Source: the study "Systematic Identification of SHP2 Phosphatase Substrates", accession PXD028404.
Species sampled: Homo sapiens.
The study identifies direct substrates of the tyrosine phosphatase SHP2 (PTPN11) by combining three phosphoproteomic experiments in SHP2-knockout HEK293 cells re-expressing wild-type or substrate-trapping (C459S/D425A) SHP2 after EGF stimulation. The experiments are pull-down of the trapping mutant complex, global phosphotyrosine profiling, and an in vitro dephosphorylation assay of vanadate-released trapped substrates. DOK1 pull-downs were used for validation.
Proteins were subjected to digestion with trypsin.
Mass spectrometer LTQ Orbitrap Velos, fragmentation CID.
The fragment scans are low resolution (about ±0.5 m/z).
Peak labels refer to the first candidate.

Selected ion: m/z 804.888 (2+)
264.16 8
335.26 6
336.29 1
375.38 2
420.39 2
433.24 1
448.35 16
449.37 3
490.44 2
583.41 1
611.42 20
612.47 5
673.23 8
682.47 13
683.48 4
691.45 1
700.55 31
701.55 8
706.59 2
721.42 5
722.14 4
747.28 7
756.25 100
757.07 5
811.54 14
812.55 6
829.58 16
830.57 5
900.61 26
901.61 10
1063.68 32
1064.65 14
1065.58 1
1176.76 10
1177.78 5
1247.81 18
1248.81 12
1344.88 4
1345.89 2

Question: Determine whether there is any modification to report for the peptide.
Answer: Yes, it has phosphorylation on S1.

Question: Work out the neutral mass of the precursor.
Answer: Taking the proton mass 1.00728 off the m/z and then multiplying by 2 gives 1607.761 Da.

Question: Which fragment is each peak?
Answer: 756.25 p-98^2 | 1063.68 y9 | 700.55 y6 | 900.61 y8 | 611.42 b6-98 | 1247.81 y11 | 448.35 b5-98 | 829.58 y7 | 811.54 b8-98 | 1064.65 y9+i | 682.47 b7-98 or y6-18 | 1248.81 y11+i | 901.61 y8+i | 1176.76 y10 | 673.23 y12^2 | 264.16 b3-98 | 701.55 y6+i | 335.26 b4-98 | 612.47 b6-98+i | 830.57 y7+i | 1177.78 y10+i | 721.42 y13^2 | 1344.88 y12 | 449.37 b5-98+i | 375.38 y3 | 1345.89 y12+i | 490.44 y4 | 433.24 b4 | 691.45 b6-18

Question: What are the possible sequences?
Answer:
  S(ph)PPALYAEPLDSLR	very high

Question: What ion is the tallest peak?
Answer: The m/z 756.25 peak is p-98^2, meaning the whole peptide after loss of phosphoric acid.

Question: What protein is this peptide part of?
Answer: Docking protein 1 (DOK1, Q99704), residues 291 to 304.

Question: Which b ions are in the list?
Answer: b4.

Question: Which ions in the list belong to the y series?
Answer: y3, y4, y6, y7, y8, y9, y10, y11, y12 and y13.